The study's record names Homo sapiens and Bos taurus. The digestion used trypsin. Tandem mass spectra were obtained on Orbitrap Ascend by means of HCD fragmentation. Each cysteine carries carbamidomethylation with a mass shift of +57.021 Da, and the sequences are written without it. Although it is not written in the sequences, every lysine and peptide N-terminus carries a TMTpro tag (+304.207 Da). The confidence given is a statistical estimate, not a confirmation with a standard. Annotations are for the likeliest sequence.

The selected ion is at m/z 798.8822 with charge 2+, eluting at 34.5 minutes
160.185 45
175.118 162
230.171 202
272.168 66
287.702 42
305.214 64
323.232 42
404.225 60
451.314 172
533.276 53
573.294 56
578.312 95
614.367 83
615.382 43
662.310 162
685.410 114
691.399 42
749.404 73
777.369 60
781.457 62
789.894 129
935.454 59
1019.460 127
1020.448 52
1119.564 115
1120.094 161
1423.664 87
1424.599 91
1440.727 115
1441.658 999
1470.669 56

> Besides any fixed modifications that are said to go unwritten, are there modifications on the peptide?
No, nothing to report.

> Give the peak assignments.
ion	m/z
y1+ +R	175.118
y4+ +SAA	404.225
y5+ +E	533.276
y6+ +E	662.310
y9+ +LED	1019.460
b3+ +ASD	578.312
b4+ +L	691.399
b6+ +ED	935.454
precursor-H2O++	789.894
whole tag	305.214

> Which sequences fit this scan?
ASDLEDEESAAR [firm]

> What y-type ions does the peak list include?
y1, y4, y5, y6 and y9.

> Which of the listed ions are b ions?
b3, b4 and b6.

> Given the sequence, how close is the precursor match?
theoretical_mz=798.8873; error=-6.3 ppm.